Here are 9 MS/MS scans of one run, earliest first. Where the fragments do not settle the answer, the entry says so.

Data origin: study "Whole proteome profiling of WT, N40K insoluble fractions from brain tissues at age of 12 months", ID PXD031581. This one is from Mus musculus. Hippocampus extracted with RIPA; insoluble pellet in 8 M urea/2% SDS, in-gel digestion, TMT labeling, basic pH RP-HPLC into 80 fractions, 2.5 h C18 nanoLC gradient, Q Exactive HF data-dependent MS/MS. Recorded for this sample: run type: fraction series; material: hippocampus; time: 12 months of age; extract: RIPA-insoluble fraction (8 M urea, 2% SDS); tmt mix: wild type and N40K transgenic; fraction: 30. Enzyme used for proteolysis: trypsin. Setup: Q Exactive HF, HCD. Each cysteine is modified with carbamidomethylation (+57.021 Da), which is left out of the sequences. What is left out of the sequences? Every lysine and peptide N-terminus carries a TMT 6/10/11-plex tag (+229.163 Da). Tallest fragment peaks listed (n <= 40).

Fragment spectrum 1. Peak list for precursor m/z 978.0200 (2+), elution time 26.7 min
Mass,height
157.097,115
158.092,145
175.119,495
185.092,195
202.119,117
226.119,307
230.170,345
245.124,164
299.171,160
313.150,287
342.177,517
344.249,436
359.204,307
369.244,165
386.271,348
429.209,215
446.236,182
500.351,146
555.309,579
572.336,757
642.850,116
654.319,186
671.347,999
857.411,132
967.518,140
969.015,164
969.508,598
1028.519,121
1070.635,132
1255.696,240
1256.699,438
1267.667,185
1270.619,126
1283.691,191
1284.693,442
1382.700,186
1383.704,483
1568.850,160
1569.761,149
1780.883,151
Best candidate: RADLNQGIGEPQSPSR picked at isotope +1, 65%; else RADLNQ(deam)GIGEPQSPSR, 20%
A deamidated peptide is hard to tell from a heavier isotope of the unmodified one.
Precursor neutral mass: 1954.025 Da (M+1 peak)
Fragment assignments (top candidate): 175.119 [y1]; 359.204 [y3]; 446.236 [y4]; 671.347 [y6]; 857.411 [y8]; 429.209 [y8^2]; 1382.700 [y13]; 386.271 [b1]; 572.336 [b3]; 1283.691 [b10]; 158.092 [y1-NH3]; 245.124 [y2-NH3]; 342.177 [y3-NH3]; 654.319 [y6-NH3]; 555.309 [b3-NH3]; 967.518 [b7-NH3]; 1255.696 [a10]; 157.097 [int(SP-CO)]; 185.092 [int(SP)]; 226.119 [int(PQ)]; 299.171 [int(QGI)]; 313.150 [int(PQS)]; 230.170 [cleaved tag]; 1256.699 [a10 iso1]; 1284.693 [b10 iso1]; 1383.704 [y13 iso1]

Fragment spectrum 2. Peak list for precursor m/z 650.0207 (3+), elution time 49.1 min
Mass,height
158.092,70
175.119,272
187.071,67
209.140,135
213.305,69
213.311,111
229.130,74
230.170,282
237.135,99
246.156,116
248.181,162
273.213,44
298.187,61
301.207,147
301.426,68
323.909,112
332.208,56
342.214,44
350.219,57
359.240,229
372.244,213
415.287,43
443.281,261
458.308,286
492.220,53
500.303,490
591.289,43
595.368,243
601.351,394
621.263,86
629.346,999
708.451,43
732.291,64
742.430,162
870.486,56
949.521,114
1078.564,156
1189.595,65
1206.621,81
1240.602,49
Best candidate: AAAGELQED(-h2o)SGLHVLAR, 65%; else AAAGELQEDS(-h2o)GLHVLAR, 20%
Too few site-determining ions to place the modification firmly.
Precursor neutral mass: 1947.040 Da
Fragment assignments (top candidate): 175.119 [y1]; 246.156 [y2]; 359.240 [y3]; 458.308 [y4]; 595.368 [y5]; 298.187 [y5^2]; 708.451 [y6]; 949.521 [y9]; 1078.564 [y10]; 1206.621 [y11]; 301.207 [b1]; 372.244 [b2]; 443.281 [b3]; 500.303 [b4]; 629.346 [b5]; 742.430 [b6]; 870.486 [b7]; 1240.602 [b11]; 158.092 [y1-NH3]; 229.130 [y2-NH3]; 342.214 [y3-NH3]; 1189.595 [y11-NH3]; 273.213 [a1]; 415.287 [a3]; 601.351 [a5]; 187.071 [int(GE)]; 209.140 [int(HV-CO)]; 237.135 [int(HV)]; 350.219 [int(LHV)]; 230.170 [cleaved tag]

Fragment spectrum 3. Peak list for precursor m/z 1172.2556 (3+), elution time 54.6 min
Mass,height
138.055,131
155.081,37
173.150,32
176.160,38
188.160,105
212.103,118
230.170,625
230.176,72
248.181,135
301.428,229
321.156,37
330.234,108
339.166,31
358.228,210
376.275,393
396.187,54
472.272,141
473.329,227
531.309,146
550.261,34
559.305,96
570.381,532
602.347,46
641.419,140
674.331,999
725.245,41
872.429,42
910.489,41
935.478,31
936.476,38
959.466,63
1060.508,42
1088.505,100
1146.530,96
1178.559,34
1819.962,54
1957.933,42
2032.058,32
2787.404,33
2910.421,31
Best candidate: QNSDPTSEGPGPSPNPPSWVRPDN(deam)EAPPK picked at isotope +1, 75%; else QNSDPTSEGPGPSPNPPSWVRPDNEAPPK picked at isotope +2, 10%
A deamidated peptide is hard to tell from a heavier isotope of the unmodified one.
Precursor neutral mass: 3513.745 Da (M+1 peak)
Fragment assignments (top candidate): 376.275 [y1]; 473.329 [y2]; 570.381 [y3]; 641.419 [y4]; 1819.962 [y14]; 910.489 [y14^2]; 358.228 [b1]; 472.272 [b2]; 559.305 [b3]; 674.331 [b4]; 872.429 [b6]; 959.466 [b7]; 1088.505 [b8]; 330.234 [a1]; 531.309 [a3]; 1060.508 [a8]; 155.081 [int(GP)]; 212.103 [int(PN)]; 339.166 [int(PGPS)]; 396.187 [int(PSPN)]; 550.261 [int(PGPSPN)]; 230.170 [cleaved tag]

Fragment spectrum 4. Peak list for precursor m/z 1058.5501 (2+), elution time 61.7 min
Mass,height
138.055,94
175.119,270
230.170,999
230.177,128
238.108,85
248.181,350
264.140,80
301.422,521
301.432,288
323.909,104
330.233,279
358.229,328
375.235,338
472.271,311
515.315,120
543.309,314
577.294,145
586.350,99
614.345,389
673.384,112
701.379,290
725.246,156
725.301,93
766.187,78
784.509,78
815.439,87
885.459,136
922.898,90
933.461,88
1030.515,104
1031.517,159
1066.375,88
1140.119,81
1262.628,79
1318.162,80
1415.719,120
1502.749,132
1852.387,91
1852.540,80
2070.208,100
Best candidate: QNAASPSLSPGGLESDLSR picked at isotope +1, 99%
Modified residues: only the fixed ones
Share of listed intensity explained: 59%
Bonds covered: 11 of 18
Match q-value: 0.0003
Precursor neutral mass: 2115.086 Da (M+1 peak)
Fragment assignments: 175.119 [y1]; 375.235 [y3]; 577.294 [y5]; 933.461 [y9]; 1030.515 [y10]; 358.229 [b1]; 472.271 [b2]; 543.309 [b3]; 614.345 [b4]; 701.379 [b5]; 885.459 [b7]; 330.233 [a1]; 515.315 [a3]; 586.350 [a4]; 673.384 [a5]; 230.170 [cleaved tag]; 1031.517 [y10 iso1]

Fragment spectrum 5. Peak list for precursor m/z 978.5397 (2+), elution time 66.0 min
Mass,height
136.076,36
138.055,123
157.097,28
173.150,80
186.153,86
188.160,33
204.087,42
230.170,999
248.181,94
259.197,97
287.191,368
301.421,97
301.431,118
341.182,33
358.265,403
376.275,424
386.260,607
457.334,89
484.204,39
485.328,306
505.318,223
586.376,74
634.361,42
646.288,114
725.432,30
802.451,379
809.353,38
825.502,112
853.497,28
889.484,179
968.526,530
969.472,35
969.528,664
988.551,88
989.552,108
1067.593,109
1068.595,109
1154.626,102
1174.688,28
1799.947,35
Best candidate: GVVTN(-nh3)GLDVSPAEEK, 70%
Precursor neutral mass: 1955.065 Da
Fragment assignments: 376.275 [y1]; 505.318 [y2]; 634.361 [y3]; 802.451 [y5]; 889.484 [y6]; 988.551 [y7]; 287.191 [b1]; 386.260 [b2]; 485.328 [b3]; 586.376 [b4]; 853.497 [b7]; 968.526 [b8]; 1067.593 [b9]; 1154.626 [b10]; 259.197 [a1]; 358.265 [a2]; 457.334 [a3]; 825.502 [a7]; 969.528 [precursor-H2O^2]; 230.170 [cleaved tag]; 989.552 [y7 iso1]; 1068.595 [b9 iso1]

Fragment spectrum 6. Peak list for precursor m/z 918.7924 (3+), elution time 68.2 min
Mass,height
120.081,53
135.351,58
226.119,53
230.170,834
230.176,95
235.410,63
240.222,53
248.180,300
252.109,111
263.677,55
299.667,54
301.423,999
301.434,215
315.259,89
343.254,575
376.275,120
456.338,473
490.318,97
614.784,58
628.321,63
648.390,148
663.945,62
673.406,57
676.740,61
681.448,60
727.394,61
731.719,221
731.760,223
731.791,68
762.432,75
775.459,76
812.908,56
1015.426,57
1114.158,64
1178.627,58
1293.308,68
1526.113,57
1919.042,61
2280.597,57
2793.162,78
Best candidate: IIPQFM(ox)CQGGDFTNHNGTGGK picked at isotope +1, 85%
Modified residues: oxidation on M6
Share of listed intensity explained: 41%
Bonds covered: 7 of 20
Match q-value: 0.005
Precursor neutral mass: 2753.355 Da (M+1 peak)
Fragment assignments: 376.275 [y1]; 490.318 [y3]; 648.390 [y5]; 762.432 [y6]; 343.254 [b1]; 456.338 [b2]; 681.448 [b4]; 315.259 [a1]; 120.081 [F immonium]; 230.170 [cleaved tag]

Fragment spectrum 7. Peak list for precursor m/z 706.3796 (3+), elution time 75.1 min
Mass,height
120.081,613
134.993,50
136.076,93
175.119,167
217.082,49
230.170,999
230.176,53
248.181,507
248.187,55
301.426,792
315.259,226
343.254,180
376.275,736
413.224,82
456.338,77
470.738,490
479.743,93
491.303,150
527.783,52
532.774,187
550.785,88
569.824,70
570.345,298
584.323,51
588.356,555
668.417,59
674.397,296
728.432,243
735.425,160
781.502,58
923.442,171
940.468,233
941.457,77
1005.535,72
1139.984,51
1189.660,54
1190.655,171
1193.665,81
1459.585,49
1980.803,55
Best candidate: DRIND(-h2o)DLISEFPDK, 75%; else D(-h2o)RINDDLISEFPDK, 10%
Too few site-determining ions to place the modification firmly.
Precursor neutral mass: 2116.117 Da
Fragment assignments (top candidate): 376.275 [y1]; 491.303 [y2]; 588.356 [y3]; 735.425 [y4]; 728.432 [b4]; 413.224 [b5^2]; 940.468 [b6]; 470.738 [b6^2]; 570.345 [y3-H2O]; 923.442 [b6-NH3]; 217.082 [int(SE)]; 120.081 [F immonium]; 230.170 [cleaved tag]

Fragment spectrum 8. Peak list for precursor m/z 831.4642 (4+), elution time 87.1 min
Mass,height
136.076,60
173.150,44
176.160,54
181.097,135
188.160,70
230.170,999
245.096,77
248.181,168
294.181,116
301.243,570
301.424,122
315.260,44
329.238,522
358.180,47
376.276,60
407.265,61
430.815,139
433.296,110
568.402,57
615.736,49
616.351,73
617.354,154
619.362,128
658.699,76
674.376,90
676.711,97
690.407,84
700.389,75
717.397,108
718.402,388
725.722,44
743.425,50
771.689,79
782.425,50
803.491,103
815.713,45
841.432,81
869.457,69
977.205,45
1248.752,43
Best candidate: VPM(ox)ILVGNKVDLEGEREVSYGEGK picked at isotope +1, 70%; else VP(ox)MILVGNKVDLEGEREVSYGEGK picked at isotope +1, 10%; else VPM(ox)ILVGN(deam)KVDLEGEREVSYGEGK, 5%
Precursor neutral mass: 3321.828 Da (M+1 peak)
Fragment assignments (top candidate): 376.276 [y1]; 433.296 [y2]; 619.362 [y4]; 782.425 [y5]; 869.457 [y6]; 841.432 [y13^2]; 329.238 [b1]; 301.243 [a1]; 358.180 [int(PM(ox)I)]; 136.076 [Y immonium]; 230.170 [cleaved tag]

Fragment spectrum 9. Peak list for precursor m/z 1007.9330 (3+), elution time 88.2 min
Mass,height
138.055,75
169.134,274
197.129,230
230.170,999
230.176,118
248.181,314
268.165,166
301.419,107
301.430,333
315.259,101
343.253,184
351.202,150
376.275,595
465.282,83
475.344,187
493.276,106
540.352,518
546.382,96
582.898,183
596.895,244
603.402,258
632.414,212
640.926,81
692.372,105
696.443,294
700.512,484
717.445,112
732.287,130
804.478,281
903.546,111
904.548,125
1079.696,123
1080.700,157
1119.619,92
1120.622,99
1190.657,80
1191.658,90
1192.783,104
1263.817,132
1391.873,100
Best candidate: LKPPANIAQPVATAATDVSNGAVK picked at isotope +1, 99%
Modified residues: only the fixed ones
Share of listed intensity explained: 80%
Bonds covered: 15 of 23
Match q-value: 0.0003
Precursor neutral mass: 3020.777 Da (M+1 peak)
Fragment assignments: 376.275 [y1]; 475.344 [y2]; 546.382 [y3]; 603.402 [y4]; 717.445 [y5]; 804.478 [y6]; 903.546 [y7]; 1119.619 [y9]; 1190.657 [y10]; 343.253 [b1]; 700.512 [b2]; 1079.696 [b6]; 540.352 [b6^2]; 1192.783 [b7]; 596.895 [b7^2]; 1263.817 [b8]; 632.414 [b8^2]; 1391.873 [b9]; 696.443 [b9^2]; 315.259 [a1]; 169.134 [int(PV-CO)]; 197.129 [int(PV)]; 268.165 [int(PVA)]; 493.276 [int(PPANI)]; 230.170 [cleaved tag]; 904.548 [y7 iso1]; 1080.700 [b6 iso1]; 1120.622 [y9 iso1]; 1191.658 [y10 iso1]